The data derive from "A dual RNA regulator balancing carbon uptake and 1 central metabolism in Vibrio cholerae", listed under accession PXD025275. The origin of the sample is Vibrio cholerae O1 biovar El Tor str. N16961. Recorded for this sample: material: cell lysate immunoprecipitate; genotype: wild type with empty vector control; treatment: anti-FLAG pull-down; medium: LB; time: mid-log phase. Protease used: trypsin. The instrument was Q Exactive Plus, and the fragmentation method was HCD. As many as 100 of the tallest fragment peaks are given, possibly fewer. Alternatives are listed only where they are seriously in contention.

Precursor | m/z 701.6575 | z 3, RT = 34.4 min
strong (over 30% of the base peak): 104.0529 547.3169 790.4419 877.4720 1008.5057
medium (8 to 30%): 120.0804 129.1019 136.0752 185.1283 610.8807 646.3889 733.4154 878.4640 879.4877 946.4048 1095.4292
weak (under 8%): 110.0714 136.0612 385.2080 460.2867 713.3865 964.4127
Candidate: IAAEMVDSM(ox)MMSGSVSAITR (confidence 45%); or IAAEM(ox)VDSMMMSGSVSAITR (confidence 40%); or IAAEMVDSMM(ox)MSGSVSAITR (confidence 10%)
The peaks do not settle the modification site.
Protein match: Penicillin-binding protein activator LpoB (VC_1894, Q9KQV4); Residues: 45-64; Species: Vibrio cholerae; Measured neutral mass: 2101.951 Da
What each peak is (top candidate):
104.0529 → immonium M
185.1283 → b2
385.2080 → b4
460.2867 → y4
547.3169 → y5
646.3889 → y6
733.4154 → y7
790.4419 → y8
877.4720 → y9
946.4048 → b9-H2O
964.4127 → b9
1008.5057 → y10